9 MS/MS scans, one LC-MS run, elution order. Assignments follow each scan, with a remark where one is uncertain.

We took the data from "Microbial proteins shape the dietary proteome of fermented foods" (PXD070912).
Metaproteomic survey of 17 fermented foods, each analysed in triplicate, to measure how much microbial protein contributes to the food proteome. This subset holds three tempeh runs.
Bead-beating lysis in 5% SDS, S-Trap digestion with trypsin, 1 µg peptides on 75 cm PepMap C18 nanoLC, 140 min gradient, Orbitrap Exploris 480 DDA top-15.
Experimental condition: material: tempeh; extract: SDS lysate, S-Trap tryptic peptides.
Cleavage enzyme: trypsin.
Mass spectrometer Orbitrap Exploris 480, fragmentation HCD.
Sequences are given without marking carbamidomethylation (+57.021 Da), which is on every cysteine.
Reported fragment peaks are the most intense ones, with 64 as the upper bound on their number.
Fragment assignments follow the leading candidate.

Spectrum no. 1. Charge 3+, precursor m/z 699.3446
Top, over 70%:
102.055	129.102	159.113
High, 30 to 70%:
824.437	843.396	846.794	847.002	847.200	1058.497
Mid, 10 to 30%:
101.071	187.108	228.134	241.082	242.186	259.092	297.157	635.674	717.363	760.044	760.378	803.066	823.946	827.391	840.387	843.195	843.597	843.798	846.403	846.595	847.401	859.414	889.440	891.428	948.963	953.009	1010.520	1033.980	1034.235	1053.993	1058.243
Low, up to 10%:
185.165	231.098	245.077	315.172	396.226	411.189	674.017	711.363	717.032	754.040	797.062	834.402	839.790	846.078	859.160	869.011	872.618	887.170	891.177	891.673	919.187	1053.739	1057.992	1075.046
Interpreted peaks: -
Candidate peptides: no confident match

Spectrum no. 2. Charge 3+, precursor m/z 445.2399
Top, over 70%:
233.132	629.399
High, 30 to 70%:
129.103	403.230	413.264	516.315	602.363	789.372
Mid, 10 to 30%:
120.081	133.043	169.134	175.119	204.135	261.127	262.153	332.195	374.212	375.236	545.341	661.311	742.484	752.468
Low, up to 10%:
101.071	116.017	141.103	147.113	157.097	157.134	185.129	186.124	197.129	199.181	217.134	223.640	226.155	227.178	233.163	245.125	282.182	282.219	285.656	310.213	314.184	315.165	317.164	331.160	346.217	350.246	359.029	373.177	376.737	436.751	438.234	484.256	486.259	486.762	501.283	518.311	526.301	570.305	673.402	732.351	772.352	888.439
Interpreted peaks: 101.071 -> imm Q; 175.119 -> y1; 331.160 -> b3; 375.236 -> y3; 438.234 -> y7++; 545.341 -> y4; 661.311 -> b6; 673.402 -> y5; 772.352 -> b7-NH3; 789.372 -> b7
Candidate peptides:
1) SKDKSDQK(ac)SLR - 0.60

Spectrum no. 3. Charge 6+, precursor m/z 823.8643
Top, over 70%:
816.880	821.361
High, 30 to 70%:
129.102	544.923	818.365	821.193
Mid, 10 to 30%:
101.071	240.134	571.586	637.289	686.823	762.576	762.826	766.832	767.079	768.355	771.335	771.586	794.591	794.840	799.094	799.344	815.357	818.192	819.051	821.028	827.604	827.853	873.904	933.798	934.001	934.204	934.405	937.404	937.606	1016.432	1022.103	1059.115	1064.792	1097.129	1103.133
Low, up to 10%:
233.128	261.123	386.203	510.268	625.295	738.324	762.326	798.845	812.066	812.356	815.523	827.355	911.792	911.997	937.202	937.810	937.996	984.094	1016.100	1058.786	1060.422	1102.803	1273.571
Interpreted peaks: -
Candidate peptides: not identified

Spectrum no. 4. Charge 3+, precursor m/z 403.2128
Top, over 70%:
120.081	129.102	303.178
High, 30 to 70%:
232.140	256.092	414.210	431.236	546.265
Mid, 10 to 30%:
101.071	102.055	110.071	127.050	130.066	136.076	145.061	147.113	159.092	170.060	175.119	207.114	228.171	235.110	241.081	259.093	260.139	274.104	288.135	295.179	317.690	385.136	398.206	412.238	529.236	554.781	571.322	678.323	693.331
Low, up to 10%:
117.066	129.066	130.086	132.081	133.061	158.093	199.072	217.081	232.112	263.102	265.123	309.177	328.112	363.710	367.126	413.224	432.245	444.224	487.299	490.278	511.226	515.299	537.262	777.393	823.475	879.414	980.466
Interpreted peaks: -
Candidate peptides: no reliable match

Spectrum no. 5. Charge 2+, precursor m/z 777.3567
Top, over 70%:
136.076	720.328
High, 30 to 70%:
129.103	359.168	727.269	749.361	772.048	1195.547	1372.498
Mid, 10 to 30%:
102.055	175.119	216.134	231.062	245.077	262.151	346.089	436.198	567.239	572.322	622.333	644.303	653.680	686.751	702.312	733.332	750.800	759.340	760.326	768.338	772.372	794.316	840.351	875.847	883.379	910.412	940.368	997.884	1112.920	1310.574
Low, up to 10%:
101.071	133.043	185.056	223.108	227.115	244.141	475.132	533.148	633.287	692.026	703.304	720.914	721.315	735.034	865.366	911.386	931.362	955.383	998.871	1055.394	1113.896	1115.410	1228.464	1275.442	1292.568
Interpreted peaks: -
Candidate peptides: none found

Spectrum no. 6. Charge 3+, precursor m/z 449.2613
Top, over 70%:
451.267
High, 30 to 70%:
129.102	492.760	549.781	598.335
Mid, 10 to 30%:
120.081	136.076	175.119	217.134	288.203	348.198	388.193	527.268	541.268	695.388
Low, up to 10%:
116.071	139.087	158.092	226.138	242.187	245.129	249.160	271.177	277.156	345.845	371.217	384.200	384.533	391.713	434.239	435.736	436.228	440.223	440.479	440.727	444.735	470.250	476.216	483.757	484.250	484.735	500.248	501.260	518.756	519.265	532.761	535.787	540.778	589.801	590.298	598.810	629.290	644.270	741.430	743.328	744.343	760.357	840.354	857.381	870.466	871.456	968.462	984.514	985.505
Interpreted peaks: 120.081 -> b2-NH3++; 136.076 -> imm Y; 158.092 -> y1-NH3; 175.119 -> y1; 226.138 -> y3++; 271.177 -> y2-NH3; 288.203 -> y2; 348.198 -> b5++; 391.713 -> b6++; 434.239 -> y3-NH3; 451.267 -> y3; 695.388 -> b5
Candidate peptides:
1) VRYYLSIYIR - 0.70

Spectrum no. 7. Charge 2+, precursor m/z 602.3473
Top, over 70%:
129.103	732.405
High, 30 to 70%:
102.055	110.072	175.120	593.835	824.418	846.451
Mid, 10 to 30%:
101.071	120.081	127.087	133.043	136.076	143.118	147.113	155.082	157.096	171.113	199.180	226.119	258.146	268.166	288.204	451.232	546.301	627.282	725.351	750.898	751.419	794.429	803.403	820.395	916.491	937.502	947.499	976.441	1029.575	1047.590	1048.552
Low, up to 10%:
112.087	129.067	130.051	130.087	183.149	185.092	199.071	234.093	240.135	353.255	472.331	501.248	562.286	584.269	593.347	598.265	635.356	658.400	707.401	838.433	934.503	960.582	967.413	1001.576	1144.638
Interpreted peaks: 102.055 -> imm E; 112.087 -> imm R-NH3; 120.081 -> imm F; 175.120 -> y1; 288.204 -> y2; 472.331 -> y4; 546.301 -> b4; 593.347 -> p-H2O++; 593.835 -> p-NH3++; 803.403 -> b7; 916.491 -> b8; 934.503 -> y8; 1001.576 -> a9; 1029.575 -> b9; 1047.590 -> y9
Candidate peptides:
1) RIFEGEALLR - 0.90
Precursor error: +2.4 ppm | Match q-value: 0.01 | Order taken from the database: F3-E4, G5-E6

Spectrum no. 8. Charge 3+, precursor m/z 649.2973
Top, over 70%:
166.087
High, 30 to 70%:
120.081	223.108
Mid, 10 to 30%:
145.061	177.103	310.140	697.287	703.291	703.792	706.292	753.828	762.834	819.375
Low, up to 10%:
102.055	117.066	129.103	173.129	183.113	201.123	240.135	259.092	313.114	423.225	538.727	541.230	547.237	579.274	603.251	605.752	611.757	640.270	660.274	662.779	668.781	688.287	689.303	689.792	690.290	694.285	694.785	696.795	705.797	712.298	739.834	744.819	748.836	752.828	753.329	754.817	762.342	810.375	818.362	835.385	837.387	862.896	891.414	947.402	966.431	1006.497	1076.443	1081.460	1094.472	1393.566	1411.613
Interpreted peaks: -
Candidate peptides: no confident match

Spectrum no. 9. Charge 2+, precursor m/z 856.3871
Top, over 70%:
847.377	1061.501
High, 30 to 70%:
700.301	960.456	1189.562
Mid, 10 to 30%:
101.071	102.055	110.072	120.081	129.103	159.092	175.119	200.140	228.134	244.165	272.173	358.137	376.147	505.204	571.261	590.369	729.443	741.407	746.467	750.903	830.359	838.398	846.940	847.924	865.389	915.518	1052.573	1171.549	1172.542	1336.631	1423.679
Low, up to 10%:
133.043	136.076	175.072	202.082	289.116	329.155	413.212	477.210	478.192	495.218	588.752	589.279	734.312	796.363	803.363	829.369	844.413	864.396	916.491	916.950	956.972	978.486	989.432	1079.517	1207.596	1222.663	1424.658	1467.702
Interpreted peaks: -
Candidate peptides: none found